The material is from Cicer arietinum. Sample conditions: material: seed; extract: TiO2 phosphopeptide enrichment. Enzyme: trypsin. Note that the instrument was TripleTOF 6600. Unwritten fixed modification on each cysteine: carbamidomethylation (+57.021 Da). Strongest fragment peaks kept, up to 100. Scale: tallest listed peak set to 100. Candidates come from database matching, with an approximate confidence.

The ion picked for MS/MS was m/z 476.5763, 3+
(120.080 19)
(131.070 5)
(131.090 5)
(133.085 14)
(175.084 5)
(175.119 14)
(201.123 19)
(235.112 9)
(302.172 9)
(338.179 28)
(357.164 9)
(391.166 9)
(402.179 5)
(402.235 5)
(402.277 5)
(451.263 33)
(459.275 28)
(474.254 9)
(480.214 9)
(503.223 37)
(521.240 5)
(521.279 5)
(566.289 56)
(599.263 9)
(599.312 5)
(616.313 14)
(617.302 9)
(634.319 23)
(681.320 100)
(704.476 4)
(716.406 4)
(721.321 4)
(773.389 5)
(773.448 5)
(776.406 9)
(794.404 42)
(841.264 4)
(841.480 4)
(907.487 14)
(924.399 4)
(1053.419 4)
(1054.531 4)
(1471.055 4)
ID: NATSFLLDDIYR
Estimated probability: 99%
Chemical formula: C64H98N16O21; Matched intensity: 63%; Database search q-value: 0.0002; Source protein: Pyrophosphate--fructose 6-phosphate 1-phosphotransferase subunit alpha (LOC101493953, A0A1S2Y3E0); Protein positions: 525-536; Organism: Cicer arietinum; Observed mass: 1426.707 Da
Marked peaks: 681.320: y5+ | 566.289: y4+ | 794.404: y6+ | 503.223: b5-H2O+ | 451.263: y3+ | 338.179: y2+ | 634.319: b6+ | 120.080: imm. F | 175.119: y1+ | 616.313: b6-H2O+ | 907.487: y7+ | 521.240: b5+